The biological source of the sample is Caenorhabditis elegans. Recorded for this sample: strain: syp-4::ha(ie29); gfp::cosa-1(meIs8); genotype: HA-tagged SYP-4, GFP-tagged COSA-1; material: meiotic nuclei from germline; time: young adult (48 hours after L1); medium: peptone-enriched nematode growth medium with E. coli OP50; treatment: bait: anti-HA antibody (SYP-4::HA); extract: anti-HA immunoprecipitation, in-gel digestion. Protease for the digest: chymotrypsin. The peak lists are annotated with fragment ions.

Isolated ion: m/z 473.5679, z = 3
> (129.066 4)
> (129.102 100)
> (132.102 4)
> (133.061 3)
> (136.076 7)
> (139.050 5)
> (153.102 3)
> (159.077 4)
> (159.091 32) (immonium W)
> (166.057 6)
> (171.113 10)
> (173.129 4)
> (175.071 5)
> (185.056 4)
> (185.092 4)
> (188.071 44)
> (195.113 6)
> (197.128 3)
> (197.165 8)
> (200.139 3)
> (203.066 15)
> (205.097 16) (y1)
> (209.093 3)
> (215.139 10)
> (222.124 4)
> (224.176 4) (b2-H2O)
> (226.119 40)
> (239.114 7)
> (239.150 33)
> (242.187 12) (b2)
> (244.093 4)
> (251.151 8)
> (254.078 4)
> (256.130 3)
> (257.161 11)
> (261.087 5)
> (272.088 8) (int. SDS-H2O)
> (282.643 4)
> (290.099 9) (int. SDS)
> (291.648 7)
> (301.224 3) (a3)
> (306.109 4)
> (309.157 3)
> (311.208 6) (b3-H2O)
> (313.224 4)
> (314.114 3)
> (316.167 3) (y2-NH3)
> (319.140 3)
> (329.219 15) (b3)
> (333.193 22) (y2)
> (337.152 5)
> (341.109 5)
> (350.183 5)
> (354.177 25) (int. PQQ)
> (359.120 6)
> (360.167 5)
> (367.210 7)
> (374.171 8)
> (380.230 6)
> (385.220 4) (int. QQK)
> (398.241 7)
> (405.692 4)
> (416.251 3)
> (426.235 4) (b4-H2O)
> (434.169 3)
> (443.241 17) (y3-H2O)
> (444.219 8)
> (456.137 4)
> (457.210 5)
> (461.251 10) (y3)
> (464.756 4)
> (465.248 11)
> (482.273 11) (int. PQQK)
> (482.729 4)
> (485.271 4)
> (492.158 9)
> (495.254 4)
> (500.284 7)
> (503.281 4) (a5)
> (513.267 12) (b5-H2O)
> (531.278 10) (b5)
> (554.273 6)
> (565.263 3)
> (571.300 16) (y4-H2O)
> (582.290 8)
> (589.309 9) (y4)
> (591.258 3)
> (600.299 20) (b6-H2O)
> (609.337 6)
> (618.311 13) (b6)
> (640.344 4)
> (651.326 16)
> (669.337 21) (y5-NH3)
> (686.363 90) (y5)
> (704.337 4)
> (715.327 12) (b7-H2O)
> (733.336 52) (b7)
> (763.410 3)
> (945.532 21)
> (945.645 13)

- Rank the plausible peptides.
  KLSDSSDPQQKW, 0.99

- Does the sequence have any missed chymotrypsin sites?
  1 (after L2).

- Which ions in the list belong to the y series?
  y1, y2, y3, y4 and y5.

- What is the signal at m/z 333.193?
  The ion y2 gives the peak at m/z 333.193; it corresponds to the last 2 residues (KW), charge 1+.